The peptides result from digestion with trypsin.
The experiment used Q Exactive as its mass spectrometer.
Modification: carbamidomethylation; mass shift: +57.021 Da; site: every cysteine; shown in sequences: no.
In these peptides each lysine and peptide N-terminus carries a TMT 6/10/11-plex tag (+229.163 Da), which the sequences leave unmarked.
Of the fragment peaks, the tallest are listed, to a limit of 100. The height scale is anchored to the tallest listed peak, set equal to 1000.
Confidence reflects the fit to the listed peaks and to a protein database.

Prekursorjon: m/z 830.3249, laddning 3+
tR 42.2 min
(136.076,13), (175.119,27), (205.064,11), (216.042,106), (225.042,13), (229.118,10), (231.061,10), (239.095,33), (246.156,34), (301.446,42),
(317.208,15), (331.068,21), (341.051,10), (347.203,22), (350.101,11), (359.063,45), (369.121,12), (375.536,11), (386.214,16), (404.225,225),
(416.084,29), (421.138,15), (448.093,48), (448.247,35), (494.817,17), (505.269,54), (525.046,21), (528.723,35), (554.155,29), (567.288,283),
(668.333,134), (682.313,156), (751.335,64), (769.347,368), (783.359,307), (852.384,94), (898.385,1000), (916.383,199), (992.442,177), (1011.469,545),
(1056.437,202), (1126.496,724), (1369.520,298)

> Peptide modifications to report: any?
Yes, this peptide carries phosphorylation on Y9, oxidation on M11 and oxidation on M12.

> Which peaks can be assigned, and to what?
175.12 is y1 +R, 246.16 is y2 +A, 347.20 is y3 +T, 404.23 is y4 +G, 567.29 is y5 +Y, 682.31 is y6 +D, 769.35 is y7 +S, 916.38 is y8 +M(+15.99), 317.21 is b1 +S, 448.25 is b2 +M, 505.27 is b3 +G, 668.33 is b4 +Y, 783.36 is b5 +D, 898.39 is b6 +D, 1011.47 is b7 +L, 1126.50 is b8 +D, 1369.52 is b9 +Y(+79.97), 386.21 is y4-H2O, 751.34 is y7-H2O, 852.38 is y8-CH4SO, 1056.44 is y10-CH4SO, 205.06 is int GM(+15.99), 229.12 is int DL, 231.06 is int DD, 331.07 is int DY(+79.97)-CO, 350.10 is int M(+15.99)SD, 359.06 is int DY(+79.97), 416.08 is int DY(+79.97)G, 448.09 is int Y(+79.97)GM(+15.99), 136.08 is imm. Y, 216.04 is imm. Y(ph)

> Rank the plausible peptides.
SMGYDDLDY(+79.97)GM(+15.99)M(+15.99)SDYGTAR (confidence 0.98)

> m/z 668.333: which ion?
Identity of m/z 668.333: b4 - the first 4 residues (SMGY), charge 1+.

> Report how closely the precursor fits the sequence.
With a calculated m/z of 830.3230, the error comes to +2.2 ppm.